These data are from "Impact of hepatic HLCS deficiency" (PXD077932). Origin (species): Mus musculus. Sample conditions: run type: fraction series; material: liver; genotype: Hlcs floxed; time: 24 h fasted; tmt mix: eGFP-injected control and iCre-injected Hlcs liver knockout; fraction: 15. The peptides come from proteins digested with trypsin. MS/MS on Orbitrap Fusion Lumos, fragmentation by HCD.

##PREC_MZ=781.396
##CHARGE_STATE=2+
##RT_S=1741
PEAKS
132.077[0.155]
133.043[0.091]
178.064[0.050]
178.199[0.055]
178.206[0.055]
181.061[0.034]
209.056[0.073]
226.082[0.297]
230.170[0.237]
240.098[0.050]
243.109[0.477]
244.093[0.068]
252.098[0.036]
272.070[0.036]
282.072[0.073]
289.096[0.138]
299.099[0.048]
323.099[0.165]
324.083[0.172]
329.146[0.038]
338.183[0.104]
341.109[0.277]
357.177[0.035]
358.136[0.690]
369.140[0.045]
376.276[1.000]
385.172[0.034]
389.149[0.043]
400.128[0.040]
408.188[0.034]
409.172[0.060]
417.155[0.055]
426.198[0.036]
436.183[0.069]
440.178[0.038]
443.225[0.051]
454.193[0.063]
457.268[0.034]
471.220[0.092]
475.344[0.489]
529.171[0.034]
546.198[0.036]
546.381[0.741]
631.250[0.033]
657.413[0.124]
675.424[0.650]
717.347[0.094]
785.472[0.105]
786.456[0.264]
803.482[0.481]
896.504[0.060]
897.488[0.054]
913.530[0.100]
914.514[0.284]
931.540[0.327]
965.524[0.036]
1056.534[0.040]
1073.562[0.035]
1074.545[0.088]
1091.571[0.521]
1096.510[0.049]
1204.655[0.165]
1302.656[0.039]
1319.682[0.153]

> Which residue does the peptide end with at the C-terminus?
Lysine, written K.

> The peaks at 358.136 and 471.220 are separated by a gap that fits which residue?
The interval measures 113.084 and matches leucine or isoleucine (L/I), residue mass 113.084.

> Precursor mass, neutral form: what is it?
1560.777 Da, found by subtracting 1.00728 from the m/z and multiplying the difference by 2.

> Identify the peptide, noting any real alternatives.
NQDLC(cam)QQEAVK(tmt), 99%

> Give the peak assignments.
376.276 -> y1; 475.344 -> y2; 546.381 -> y3; 675.424 -> y4; 803.482 -> y5; 931.540 -> y6; 1091.571 -> y7; 1204.655 -> y8; 1319.682 -> y9; 243.109 -> b2; 358.136 -> b3; 471.220 -> b4; 631.250 -> b5; 657.413 -> y4-H2O; 785.472 -> y5-H2O; 786.456 -> y5-NH3; 913.530 -> y6-H2O; 914.514 -> y6-NH3; 457.268 -> y6-H2O++; 1073.562 -> y7-H2O; 1074.545 -> y7-NH3; 1302.656 -> y9-NH3; 226.082 -> b2-NH3; 341.109 -> b3-NH3; 454.193 -> b4-NH3; 443.225 -> a4; 244.093 -> internal QD; 289.096 -> internal C(cam)Q; 329.146 -> internal QEA; 357.177 -> internal QDL; 389.149 -> internal DLC(cam); 417.155 -> internal C(cam)QQ; 546.198 -> internal C(cam)QQE; 133.043 -> immonium C(cam); 230.170 -> cleaved tag